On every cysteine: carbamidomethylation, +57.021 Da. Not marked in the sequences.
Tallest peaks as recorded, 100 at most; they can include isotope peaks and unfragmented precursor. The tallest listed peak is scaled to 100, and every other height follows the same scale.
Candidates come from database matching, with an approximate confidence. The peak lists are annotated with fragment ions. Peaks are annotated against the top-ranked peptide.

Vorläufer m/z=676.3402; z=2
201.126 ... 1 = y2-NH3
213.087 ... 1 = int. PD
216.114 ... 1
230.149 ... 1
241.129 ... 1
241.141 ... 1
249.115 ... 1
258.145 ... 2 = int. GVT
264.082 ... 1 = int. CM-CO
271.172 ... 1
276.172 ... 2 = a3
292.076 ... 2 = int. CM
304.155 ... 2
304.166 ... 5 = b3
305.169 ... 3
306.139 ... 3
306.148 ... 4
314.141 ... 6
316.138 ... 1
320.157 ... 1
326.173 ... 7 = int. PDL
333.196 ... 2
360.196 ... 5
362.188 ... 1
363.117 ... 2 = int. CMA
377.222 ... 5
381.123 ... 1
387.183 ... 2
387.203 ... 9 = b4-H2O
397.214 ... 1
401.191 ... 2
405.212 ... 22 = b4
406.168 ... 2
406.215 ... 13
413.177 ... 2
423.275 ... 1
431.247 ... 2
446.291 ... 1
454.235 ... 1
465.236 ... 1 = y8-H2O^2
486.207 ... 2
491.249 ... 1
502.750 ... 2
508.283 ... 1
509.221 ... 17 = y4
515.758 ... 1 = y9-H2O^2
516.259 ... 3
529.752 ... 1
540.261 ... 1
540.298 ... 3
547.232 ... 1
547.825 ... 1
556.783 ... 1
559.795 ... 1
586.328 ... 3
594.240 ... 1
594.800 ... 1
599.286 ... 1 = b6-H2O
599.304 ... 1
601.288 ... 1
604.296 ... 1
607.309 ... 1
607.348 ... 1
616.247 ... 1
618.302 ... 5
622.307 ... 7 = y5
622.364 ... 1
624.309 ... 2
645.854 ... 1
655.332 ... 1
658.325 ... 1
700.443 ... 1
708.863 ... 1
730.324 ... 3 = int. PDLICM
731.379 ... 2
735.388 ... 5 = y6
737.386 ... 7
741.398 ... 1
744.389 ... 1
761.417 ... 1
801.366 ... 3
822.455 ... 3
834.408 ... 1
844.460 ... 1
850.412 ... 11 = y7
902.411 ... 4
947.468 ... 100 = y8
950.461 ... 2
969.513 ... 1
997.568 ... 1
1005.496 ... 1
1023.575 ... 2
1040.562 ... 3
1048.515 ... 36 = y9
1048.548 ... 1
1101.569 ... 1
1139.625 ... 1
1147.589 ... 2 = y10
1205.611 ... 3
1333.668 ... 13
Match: FGVTPDLICMAK 99%
Modifications: only the fixed ones; Molecular formula: C60H98N14O17S2; Precursor mass error: -1.3 ppm; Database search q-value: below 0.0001; Species: Caulobacter vibrioides; Measured neutral mass: 1350.666 Da; Order not fixed by the main ion series: F1-G2, C9-K12

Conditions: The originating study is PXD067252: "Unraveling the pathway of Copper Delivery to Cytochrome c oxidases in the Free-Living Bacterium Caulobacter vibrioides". Biological source: Caulobacter vibrioides NA1000. Sample details: strain: NA1000; material: whole cells. Digestion enzyme: trypsin. The experiment used timsTOF Pro as its mass spectrometer.